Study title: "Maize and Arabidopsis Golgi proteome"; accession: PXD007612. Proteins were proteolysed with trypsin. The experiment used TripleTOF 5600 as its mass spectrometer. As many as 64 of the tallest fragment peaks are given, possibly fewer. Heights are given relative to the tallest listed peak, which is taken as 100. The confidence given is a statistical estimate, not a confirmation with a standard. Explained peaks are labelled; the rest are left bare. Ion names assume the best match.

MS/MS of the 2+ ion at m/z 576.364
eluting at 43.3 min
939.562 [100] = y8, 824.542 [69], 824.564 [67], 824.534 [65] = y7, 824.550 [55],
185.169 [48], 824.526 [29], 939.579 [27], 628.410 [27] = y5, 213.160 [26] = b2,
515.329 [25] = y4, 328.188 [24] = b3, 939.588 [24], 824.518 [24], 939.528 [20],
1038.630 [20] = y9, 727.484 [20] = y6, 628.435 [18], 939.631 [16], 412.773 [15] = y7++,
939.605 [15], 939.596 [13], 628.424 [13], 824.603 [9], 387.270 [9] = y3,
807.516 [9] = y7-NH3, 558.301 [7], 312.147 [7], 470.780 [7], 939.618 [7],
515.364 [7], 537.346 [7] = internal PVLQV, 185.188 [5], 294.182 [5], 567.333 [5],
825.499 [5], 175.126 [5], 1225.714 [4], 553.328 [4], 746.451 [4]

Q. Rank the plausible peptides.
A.
1. IVDPVLQVIR, very high, 99%

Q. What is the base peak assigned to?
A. The signal at m/z 939.562 corresponds to y8, namely the last 8 residues (DPVLQVIR), charge 1+.

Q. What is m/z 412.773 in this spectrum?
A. m/z 412.773 is identified as y7++, representing the last 7 residues (PVLQVIR), charge 2+.